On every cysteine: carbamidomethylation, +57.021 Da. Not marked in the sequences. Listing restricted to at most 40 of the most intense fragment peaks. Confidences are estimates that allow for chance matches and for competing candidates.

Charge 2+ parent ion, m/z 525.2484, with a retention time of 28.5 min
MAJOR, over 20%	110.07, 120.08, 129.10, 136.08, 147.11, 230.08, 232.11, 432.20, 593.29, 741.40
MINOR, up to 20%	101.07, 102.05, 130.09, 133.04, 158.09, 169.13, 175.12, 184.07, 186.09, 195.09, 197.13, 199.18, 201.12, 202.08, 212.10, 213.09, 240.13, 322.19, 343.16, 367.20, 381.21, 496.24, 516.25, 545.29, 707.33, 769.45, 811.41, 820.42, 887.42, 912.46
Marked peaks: 147.11 y1, 381.21 y3, 496.24 y4, 593.29 y5, 707.33 y6, 820.42 y7, 230.08 b2, 343.16 b3, 129.10 y1-H2O, 130.09 y1-NH3, 202.08 a2, 120.08 Imm-F
Possible peptides:
1) NDLNPDFSK: confident
Modified residues: none
Precursor mass error: -0.3 ppm
Matched intensity: 40%
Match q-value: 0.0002
Protein: Copine-3 (LOC116306839, A0A6P8J029)
Protein positions: 52-60
Measured neutral mass: 1048.482 Da

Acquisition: The sample derives from Actinia fragacea. Recorded for this sample: material: nematocysts; extract: SDT buffer protein extract, trypsin digest. The sample was digested using trypsin. The instrument was Q Exactive HF.